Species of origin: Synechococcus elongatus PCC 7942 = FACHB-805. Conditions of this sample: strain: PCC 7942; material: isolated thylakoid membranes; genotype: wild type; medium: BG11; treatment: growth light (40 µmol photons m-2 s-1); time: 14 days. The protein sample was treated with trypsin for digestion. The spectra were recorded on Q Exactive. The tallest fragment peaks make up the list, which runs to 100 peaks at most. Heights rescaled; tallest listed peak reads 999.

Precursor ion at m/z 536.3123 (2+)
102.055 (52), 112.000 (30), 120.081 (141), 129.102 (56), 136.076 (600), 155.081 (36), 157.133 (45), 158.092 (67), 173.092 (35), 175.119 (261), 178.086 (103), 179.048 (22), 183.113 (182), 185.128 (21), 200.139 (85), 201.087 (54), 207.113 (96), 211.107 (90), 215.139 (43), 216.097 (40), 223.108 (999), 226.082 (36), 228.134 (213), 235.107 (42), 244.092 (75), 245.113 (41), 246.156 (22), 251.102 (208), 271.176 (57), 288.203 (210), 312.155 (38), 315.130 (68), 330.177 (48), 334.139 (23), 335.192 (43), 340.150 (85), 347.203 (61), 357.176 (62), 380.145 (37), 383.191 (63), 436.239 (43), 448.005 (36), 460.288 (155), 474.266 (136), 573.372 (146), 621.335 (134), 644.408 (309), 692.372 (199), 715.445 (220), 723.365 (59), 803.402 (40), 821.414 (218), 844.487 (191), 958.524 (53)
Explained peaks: [(175.119, "y1"), (246.156, "y2"), (347.203, "y3"), (460.288, "y4"), (573.372, "y5"), (644.408, "y6"), (715.445, "y7"), (844.487, "y8"), (958.524, "y9"), (228.134, "b2"), (357.176, "b3"), (158.092, "y1-NH3"), (330.177, "y3-NH3"), (211.107, "b2-NH3"), (340.150, "b3-NH3"), (200.139, "a2"), (315.130, "internal NEA"), (102.055, "Imm-E")]
Plausible peptides:
  LNEAAILTAR, probability 99%
PTMs: none
Molecular formula: C46H82N14O15
Calculated monoisotopic mass: 1070.6084 Da
Error: +1.5 ppm
Share of listed intensity explained: 34%
Cleavages seen: 9 of 9
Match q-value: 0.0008
Measured neutral mass: 1070.610 Da
Specificity: one end was not made by the enzyme